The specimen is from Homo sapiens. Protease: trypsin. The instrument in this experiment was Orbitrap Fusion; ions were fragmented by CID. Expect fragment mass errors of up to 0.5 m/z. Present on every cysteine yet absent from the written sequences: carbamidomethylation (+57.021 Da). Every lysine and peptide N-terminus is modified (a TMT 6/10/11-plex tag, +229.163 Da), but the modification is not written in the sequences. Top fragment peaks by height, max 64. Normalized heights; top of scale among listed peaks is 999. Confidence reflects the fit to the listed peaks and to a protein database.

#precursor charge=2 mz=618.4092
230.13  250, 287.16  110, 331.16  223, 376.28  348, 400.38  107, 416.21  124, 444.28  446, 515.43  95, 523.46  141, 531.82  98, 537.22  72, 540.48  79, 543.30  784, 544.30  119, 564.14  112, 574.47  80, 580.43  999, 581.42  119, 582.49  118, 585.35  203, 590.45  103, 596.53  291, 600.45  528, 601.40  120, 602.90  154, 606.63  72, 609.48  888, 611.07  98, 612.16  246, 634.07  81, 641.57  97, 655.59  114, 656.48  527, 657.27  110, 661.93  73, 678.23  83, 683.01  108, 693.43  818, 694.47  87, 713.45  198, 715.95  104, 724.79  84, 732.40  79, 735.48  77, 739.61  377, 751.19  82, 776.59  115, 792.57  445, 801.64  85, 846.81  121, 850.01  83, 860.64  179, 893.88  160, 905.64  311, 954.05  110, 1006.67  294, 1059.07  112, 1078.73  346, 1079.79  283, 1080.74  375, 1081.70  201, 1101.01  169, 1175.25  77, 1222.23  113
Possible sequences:
1. TLVLGFK, probability 99%
Elemental formula: C54[13C]8H104N10[15N]2O13
Calculated monoisotopic mass: 1234.8055 Da
Intensity explained: 50%
Species: Homo sapiens
Measured neutral mass: 1234.804 Da
Residues the ladder does not order: none
Ion assignments:
ion	m/z
y1	376.28
y2	523.46
y3	580.43
y4	693.43
y5	792.57
y6	905.64
b1	331.16
b2	444.28
b3	543.30
b4	656.48
b5	713.45
b6	860.64
a2	416.21
a3	515.43
precursor-H2O(2+)	609.48
b3 13C	544.30
y3 13C	581.42
y4 13C	694.47